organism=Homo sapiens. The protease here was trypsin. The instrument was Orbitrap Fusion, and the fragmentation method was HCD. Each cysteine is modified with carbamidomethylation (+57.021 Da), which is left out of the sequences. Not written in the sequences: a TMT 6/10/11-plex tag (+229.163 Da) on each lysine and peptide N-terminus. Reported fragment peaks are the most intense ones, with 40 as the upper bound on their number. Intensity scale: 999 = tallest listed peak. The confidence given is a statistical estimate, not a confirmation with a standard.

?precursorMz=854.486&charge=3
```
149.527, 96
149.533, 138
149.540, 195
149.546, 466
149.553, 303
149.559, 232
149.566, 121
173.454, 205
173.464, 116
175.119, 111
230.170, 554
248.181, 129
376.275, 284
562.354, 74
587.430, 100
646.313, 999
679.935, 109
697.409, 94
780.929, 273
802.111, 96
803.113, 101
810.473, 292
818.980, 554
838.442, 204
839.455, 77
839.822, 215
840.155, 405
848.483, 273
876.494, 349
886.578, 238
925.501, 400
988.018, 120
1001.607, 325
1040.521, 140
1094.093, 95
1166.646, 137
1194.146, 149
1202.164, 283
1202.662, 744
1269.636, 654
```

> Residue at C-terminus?
It is lysine (K).

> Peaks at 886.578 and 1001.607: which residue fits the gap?
The two peaks differ by 115.029; this matches aspartate (D), residue mass 115.027.

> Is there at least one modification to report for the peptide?
The answer is yes: deamidation on N8.

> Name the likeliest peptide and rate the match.
* KIADDKYN[+0.9840]DTFWK (99%)

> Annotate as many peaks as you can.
{"376.275": "y1 +K", "562.354": "y2 +W", "810.473": "y4 +TF", "925.501": "y5 +D", "1040.521": "y6 +N[+0.9840]", "780.929": "y8^2 +KY", "838.442": "y9^2 +D", "988.018": "y12^2 +IAD", "587.430": "b1 +K", "886.578": "b4 +IAD", "1001.607": "b5 +D", "679.935": "b6^2 +K", "818.980": "b8^2 +YN[+0.9840]", "876.494": "b9^2 +D", "848.483": "p-H2O^3", "230.170": "intact tag"}

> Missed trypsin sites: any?
Missed sites: 2, after K1 and K6.

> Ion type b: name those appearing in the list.
b1, b4, b5, b6, b8 and b9.

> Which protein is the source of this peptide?
Endoplasmin (HSP90B1, P14625), residues 474 to 486.